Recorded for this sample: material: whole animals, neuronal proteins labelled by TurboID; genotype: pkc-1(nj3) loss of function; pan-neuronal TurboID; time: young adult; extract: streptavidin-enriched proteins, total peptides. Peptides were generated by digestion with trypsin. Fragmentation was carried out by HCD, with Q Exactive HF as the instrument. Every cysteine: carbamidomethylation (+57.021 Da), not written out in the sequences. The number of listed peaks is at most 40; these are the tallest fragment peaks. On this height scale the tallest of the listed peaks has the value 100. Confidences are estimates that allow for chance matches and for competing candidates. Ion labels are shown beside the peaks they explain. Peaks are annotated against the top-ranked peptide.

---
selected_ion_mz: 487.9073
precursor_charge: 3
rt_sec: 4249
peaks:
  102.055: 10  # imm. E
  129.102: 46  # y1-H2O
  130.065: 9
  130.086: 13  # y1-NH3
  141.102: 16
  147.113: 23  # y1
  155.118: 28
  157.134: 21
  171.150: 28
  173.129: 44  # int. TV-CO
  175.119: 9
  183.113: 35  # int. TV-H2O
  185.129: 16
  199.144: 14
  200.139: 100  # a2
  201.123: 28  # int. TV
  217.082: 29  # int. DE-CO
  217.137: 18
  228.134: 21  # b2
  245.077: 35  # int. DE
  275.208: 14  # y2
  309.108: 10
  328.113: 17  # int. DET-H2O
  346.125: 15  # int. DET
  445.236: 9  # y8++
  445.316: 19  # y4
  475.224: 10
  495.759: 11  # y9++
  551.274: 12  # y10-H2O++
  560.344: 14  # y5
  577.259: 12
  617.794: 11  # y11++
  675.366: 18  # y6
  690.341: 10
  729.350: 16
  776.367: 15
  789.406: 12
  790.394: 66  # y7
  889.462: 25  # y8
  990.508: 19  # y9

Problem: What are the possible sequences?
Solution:
1. NLDETVDDDGLKK: almost certain

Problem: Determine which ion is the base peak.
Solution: m/z 200.139 = a2; the first 2 residues (NL), charge 1+, minus CO.

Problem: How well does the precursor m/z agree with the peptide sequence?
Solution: Expected m/z 487.9071; deviation +0.4 ppm.

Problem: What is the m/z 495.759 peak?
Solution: The ion y9++ gives the peak at m/z 495.759; it corresponds to the last 9 residues (TVDDDGLKK), charge 2+.

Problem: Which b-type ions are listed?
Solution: b2.